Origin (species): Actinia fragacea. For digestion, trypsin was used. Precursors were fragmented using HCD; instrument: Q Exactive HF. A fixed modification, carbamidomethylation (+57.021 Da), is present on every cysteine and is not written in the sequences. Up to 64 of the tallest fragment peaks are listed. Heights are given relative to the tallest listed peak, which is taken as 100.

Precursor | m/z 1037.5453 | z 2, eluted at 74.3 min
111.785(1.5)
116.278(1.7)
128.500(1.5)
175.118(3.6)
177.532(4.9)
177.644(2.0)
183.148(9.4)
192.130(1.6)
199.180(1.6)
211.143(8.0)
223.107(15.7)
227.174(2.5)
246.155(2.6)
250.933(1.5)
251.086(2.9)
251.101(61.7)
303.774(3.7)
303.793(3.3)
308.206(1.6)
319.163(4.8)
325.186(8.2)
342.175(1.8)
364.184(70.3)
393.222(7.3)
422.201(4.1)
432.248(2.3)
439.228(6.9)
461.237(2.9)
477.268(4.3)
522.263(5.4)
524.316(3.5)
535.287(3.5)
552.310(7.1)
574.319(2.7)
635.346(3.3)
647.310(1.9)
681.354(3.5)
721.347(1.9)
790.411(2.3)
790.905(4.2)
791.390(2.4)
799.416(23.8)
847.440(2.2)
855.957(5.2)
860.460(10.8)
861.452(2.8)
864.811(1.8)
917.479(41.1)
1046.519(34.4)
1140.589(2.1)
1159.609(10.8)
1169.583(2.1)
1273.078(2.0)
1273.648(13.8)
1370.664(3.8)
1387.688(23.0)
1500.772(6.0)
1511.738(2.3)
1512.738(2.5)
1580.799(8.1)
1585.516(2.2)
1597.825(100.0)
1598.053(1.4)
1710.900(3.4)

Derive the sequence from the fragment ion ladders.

At charge 2+, a precursor m/z of 1037.5453 gives a neutral mass of 2073.076 Da.

y series from the C-terminal end, starting value H2O + H+ (19.018):
y1 175.118: +156.100 = R
y2 246.155: +71.037 = A
y3 393.222: +147.067 = F
y4 522.263: +129.041 = E
y5 635.346: +113.083 = L/I
y7 860.460: +225.114 = a gap (could be P + Q, in either order)
y8 917.479: +57.019 = G
y9 1046.519: +129.040 = E
y10 1159.609: +113.090 = L/I
y11 1273.648: +114.039 = N
y12 1387.688: +114.040 = N
y13 1500.772: +113.084 = L/I
y14 1597.825: +97.053 = P
y15 1710.900: +113.075 = L/I
Remaining mass between the last y ion and MH+: 363.18 = a gap, not read here

b series (read from the N-terminus; start 1.007, a proton):
b2 251.101: +250.094 = a gap (could be S + Y, in either order)
b3 364.184: +113.083 = L/I
b4 477.268: +113.084 = L/I
b5 574.319: +97.051 = P

Combined: [250.094 Da]LLPLNNLEG[225.114 Da]LEFAR. These steps give only the mass of each gap. L is written for L/I.

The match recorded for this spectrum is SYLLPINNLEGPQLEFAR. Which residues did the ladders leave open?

250.094 Da is SY, whose residues add up to 250.095.
225.114 Da is PQ, whose residues add up to 225.111.
The peptide's calculated mass is 2073.089 Da.

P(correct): 99%
Assigned peaks:
- 1597.83: y14
- 364.18: b3
- 251.10: b2
- 917.48: y8
- 1046.52: y9
- 799.42: y14^2+
- 1387.69: y12
- 223.11: a2
- 1273.65: y11
- 860.46: y7
- 1159.61: y10
- 183.15: int LP-CO
- 325.19: int PIN
- 1580.80: y14-NH3
- 211.14: int LP
- 393.22: y3
- 552.31: int PINNL
- 439.23: int PINN
- 1500.77: y13
- 522.26: y4
- 855.96: y15^2+
- 477.27: b4
- 790.91: y14-NH3^2+
- 1370.66: y12-NH3
- 175.12: y1
- 681.35: int PINNLE
- 1710.90: y15
- 635.35: y5
- 461.24: int LEFA
- 574.32: b5
- 246.16: y2
- 227.17: int LL
- 790.41: y14-H2O^2+
- 847.44: y15-NH3^2+
- 1140.59: b10-NH3
- 342.18: int INN
- 199.18: int LL-CO